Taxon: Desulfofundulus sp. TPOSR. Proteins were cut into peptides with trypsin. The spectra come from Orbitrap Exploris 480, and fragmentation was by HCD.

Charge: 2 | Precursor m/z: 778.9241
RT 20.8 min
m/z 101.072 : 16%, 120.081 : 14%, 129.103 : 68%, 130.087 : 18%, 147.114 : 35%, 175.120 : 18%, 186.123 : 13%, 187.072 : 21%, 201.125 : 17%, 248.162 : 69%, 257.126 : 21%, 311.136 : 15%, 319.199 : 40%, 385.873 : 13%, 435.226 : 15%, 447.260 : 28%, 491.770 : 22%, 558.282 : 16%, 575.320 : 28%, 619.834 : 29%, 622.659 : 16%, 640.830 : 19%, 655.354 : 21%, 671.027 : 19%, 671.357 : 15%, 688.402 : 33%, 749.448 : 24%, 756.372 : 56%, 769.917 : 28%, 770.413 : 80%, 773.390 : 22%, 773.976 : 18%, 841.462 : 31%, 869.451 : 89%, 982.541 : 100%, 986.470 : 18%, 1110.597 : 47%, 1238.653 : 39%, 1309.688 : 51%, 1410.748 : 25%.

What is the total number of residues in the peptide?
Number of residues: 14.

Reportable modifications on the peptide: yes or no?
Negative.

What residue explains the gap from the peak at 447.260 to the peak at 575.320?
The spacing of 128.060 matches glutamine (Q), whose residue mass is 128.059.

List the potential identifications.
AREEAQAIIQQATK (99%)

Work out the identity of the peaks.
* 101.07 = imm(Q)
* 129.10 = y1-H2O
* 130.09 = y1-NH3
* 147.11 = y1
* 248.16 = y2
* 257.13 = internal QQ
* 319.20 = y3
* 435.23 = b8 2+
* 447.26 = y4
* 491.77 = b9 2+
* 558.28 = y5-NH3
* 575.32 = y5
* 619.83 = b11 2+
* 655.35 = b12 2+
* 688.40 = y6
* 756.37 = b7
* 769.92 = precursor-H2O 2+
* 770.41 = precursor-NH3 2+
* 841.46 = a8
* 869.45 = b8
* 982.54 = b9
* 1110.60 = b10
* 1238.65 = b11
* 1309.69 = b12
* 1410.75 = b13